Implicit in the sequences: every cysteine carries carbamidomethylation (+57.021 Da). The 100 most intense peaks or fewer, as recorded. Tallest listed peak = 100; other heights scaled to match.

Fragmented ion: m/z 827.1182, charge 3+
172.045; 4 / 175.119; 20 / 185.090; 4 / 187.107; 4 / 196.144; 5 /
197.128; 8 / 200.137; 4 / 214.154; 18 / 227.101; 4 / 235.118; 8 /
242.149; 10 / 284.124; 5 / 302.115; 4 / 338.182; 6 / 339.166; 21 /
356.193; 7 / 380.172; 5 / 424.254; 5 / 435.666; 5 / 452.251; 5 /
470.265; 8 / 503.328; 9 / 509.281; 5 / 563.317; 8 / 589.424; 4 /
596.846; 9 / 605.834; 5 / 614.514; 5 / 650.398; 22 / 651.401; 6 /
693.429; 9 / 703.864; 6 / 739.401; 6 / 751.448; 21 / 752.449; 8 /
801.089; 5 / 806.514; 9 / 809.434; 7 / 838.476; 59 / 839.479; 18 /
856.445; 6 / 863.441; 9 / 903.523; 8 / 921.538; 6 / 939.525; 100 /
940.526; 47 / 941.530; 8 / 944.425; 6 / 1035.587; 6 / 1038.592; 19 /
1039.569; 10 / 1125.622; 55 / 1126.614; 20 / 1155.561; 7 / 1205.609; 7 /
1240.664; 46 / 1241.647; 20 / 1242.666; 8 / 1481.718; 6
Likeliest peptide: QLNLKLLDNWDSVTSTFSKLR with an M+1 precursor (0.90)
Mods: none | Molecular formula: C111H180N30O34 | Calculated monoisotopic mass: 2477.3278 Da | Share of listed intensity explained: 73% | Bonds covered: 11 of 20 | Residues whose order the peaks leave open: Q1-L2, L4-W10, S18-L20
Explained peaks: 175.12 y_1; 503.33 y_4; 650.40 y_5; 751.45 y_6; 838.48 y_7; 939.53 y_8; 470.27 y_8++; 1038.59 y_9; 1125.62 y_10; 563.32 y_10++; 1240.66 y_11; 242.15 b_2; 356.19 b_3; 200.14 y_3-NH3++; 338.18 b_3-H2O; 339.17 b_3-NH3; 452.25 b_4-NH3; 693.43 b_6-NH3; 806.51 b_7-NH3; 921.54 b_8-NH3; 1035.59 b_9-NH3; 214.15 a_2; 187.11 internal SV; 302.12 internal WD; 651.40 y_5 M+1; 752.45 y_6 M+1; 839.48 y_7 M+1; 940.53 y_8 M+1; 941.53 y_8 M+2

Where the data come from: Species of origin: Homo sapiens. Sample conditions: material: urine; method: MStern blot, Q Exactive, 75 min gradient, DDA. The protease here was trypsin. Peptide fragmentation: HCD.